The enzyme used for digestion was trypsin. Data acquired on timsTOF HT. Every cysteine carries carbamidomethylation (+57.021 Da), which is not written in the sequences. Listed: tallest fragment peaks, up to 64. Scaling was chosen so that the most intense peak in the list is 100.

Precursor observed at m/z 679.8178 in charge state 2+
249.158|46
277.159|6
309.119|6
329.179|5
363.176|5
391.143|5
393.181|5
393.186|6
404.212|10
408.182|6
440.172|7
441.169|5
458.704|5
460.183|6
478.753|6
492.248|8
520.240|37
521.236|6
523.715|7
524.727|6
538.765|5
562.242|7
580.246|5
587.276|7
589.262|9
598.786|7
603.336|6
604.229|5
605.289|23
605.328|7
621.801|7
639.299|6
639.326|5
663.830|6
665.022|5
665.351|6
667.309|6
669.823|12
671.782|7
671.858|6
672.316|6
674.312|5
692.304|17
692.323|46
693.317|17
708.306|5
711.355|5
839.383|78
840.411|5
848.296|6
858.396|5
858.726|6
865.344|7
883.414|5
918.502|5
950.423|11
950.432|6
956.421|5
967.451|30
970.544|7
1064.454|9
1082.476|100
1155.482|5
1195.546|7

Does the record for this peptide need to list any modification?
No, none.

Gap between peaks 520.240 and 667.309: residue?
The residue mass of phenylalanine (F) is 147.068, which matches the gap of 147.069.

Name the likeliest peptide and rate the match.
YIDQFSNSGEAK [99%]

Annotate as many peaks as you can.
a2+ 249.158
b2+ 277.159
y3-H2O+ 329.179
y4+ 404.212
a4+ 492.248
b4+ 520.240
y6-H2O+ 587.276
y6+ 605.289
b5+ 667.309
y7-H2O+ 674.312
y7+ 692.323
y8+ 839.383
y9-NH3+ 950.423
y9+ 967.451
y10-H2O+ 1064.454
y10+ 1082.476
y11+ 1195.546

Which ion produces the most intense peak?
The peak at m/z 1082.476 belongs to y10+, i.e. the last 10 residues (DQFSNSGEAK), charge 1+.